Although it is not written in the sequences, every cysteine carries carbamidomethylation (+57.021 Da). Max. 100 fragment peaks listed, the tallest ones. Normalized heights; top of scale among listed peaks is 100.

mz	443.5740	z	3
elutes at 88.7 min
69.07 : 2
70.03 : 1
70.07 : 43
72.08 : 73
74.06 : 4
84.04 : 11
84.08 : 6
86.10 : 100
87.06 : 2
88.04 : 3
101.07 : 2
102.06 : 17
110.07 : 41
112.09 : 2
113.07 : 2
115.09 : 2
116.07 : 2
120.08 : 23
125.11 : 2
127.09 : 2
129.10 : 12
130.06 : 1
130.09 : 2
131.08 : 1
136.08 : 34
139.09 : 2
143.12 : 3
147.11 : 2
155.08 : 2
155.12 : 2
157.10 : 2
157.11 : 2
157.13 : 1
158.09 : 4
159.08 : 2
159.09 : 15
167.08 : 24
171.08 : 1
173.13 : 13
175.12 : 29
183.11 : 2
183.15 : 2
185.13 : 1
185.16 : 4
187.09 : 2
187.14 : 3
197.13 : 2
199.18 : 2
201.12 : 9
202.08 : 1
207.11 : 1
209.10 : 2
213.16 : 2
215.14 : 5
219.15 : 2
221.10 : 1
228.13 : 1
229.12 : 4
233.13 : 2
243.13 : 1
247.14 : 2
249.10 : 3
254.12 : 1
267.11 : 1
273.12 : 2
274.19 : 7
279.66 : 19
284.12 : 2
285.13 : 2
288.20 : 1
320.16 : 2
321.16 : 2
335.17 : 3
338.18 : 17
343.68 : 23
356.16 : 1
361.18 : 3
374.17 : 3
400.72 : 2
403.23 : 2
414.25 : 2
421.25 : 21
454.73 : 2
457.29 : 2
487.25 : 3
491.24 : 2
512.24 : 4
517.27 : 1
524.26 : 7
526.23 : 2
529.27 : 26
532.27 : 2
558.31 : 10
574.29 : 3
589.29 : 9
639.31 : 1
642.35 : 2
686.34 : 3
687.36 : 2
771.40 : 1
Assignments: y(1) 175.12 | y(2) 274.19 | y(3) 421.25 | y(4) 558.31 | y(4)^2 279.66 | y(5) 687.36 | y(6)^2 400.72 | b(4) 414.25 | b(5) 529.27 | b(6) 642.35 | b(7) 771.40 | b(8)^2 454.73 | y(1)-H2O 157.11 | y(1)-NH3 158.09 | y(5)-H2O^2 335.17 | b(2)-NH3^2 127.09 | b(5)-NH3 512.24 | int. DL-CO 201.12 | int. LE-CO 215.14 | int. FV-CO 219.15 | int. DL 229.12 | int. LE 243.13 | int. FV 247.14 | int. EH-H2O 249.10 | int. EH 267.11 | int. HF 285.13 | V immonium 72.08 | E-H2O immonium 84.04 | L/I immonium 86.10 | D immonium 88.04 | E immonium 102.06 | H immonium 110.07 | R-NH3 immonium 112.09 | F immonium 120.08
Putative peptide: RIGSDLEHFVR
How sure: confident
Mods: none; Chemical formula: C58H93N19O17; Monoisotopic mass: 1327.6997 Da; Precursor error: +0.4 ppm; Explained intensity: 58%; Cleavages seen: 7 of 10

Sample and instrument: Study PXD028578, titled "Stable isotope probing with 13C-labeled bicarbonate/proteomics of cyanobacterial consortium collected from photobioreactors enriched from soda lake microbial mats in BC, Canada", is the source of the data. The sample material stems from Phormidium sp. OSCR. Sample details: material: cell pellet; treatment: 13C-bicarbonate (2% 13C); setting: stirred photobioreactor, 16:8 h light:dark. Digestion of the proteins employed trypsin. Acquisition details: instrument Q Exactive, fragmentation HCD.